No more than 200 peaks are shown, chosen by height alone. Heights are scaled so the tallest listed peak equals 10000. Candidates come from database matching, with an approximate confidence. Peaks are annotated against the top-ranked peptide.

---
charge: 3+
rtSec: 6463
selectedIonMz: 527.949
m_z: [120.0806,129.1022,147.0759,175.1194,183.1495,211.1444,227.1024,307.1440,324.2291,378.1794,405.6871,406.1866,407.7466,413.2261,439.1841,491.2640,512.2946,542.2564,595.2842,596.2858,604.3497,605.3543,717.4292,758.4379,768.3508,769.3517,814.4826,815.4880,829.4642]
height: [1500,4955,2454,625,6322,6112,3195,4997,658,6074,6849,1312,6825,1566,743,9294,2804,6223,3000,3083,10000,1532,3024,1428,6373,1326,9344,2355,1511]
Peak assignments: y2 (307.1440), y3 (378.1794), y4 (491.2640), y5 (604.3497), y6 (717.4292), y7 (814.4826), y7++ (407.7466), b5 (542.2564), b7 (768.3508), y1-H2O (129.1022), int PL-CO (183.1495), int PL (211.1444), int PE (227.1024), int PLI (324.2291), int PDPE (439.1841), y5 13C (605.3543), b7 13C (769.3517), y7 13C (815.4880)
First choice: NSKPDPEPLILAC[+57.0215]K
P(correct): 0.99
Mods: carbamidomethylation on C13; Matched intensity: 77%; Bond coverage: 7 of 13; Protein match: N-acetylmuramic acid 6-phosphate phosphatase (mupP, Q88M11); Location: 141-154; Observed mass: 1580.825 Da; Order not fixed by the main ion series: N1-D5, P6-E7, C13-K14

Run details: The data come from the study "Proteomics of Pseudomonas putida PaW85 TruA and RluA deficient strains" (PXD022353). Taxon: Pseudomonas putida KT2440. Cleaved with trypsin. Acquisition was done on LTQ Orbitrap XL.